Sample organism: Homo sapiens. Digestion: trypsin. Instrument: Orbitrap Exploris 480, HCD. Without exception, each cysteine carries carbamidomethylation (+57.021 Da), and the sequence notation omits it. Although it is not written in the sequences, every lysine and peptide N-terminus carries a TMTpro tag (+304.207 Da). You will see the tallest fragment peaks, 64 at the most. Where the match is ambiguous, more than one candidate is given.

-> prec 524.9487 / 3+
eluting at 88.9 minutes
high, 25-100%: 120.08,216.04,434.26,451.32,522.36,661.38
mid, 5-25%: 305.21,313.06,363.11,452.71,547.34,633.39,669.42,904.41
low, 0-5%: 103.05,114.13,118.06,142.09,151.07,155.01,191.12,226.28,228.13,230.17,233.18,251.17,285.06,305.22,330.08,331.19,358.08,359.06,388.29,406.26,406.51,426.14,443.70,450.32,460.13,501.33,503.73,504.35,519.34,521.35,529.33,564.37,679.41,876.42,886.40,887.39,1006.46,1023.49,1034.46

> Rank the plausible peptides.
{"ELNY(+79.97)FAK": 0.99}

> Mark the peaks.
y1 = 451.32, y2 = 522.36, y3 = 669.42, b1 = 434.26, b2 = 547.34, b3 = 661.38, b4 = 904.41, y2-H2O = 504.35, b2-H2O = 529.33, b4-H2O = 886.40, b4-NH3 = 887.39, b5-NH3 = 1034.46, a1 = 406.26, a2 = 519.34, a3 = 633.39, a4 = 876.42, int(LN) = 228.13, int(NY(+79.97)-CO) = 330.08, int(NY(+79.97)) = 358.08, Imm-F = 120.08, Imm-Y(ph) = 216.04, whole tag = 305.21

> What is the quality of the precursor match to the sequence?
Theoretical m/z = 524.9488, thus error = -0.2 ppm.

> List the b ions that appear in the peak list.
b1, b2, b3 and b4.

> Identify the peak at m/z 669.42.
m/z 669.42 = y3; the last 3 residues (FAK), charge 1+.

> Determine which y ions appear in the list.
y1, y2 and y3.